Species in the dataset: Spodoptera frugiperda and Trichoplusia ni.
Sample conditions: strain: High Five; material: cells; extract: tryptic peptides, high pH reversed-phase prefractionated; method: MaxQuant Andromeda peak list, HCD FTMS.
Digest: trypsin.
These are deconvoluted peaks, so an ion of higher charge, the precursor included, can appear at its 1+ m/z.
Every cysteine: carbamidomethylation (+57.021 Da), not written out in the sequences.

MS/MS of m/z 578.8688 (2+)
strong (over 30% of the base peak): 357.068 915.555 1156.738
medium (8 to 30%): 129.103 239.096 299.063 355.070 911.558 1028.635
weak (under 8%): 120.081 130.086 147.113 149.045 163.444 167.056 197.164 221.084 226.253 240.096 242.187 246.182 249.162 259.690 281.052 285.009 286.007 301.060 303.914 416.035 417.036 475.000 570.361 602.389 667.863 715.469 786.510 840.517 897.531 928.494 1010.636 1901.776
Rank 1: KIEALTALAVK
Confidence: 0.99
Modified residues: none | Calculated monoisotopic mass: 1155.7227 Da | Precursor error: +0.3 ppm | Intensity explained: 60% | Backbone bonds with an ion: 8 of 10 | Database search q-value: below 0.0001 | Organism: Trichoplusia ni | Observed mass: 1155.723 Da | Order not fixed by the main ion series: T6-L8
Annotated peaks: 129.103 y1-H2O | 130.086 y1-NH3 | 147.113 y1 | 242.187 b2 | 246.182 y2 | 570.361 precursor-NH3 2+ | 602.389 y6 | 715.469 y7 | 786.510 y8 | 840.517 b8 | 911.558 b9 | 915.555 y9 | 1010.636 b10 | 1028.635 y10 | 1156.738 precursor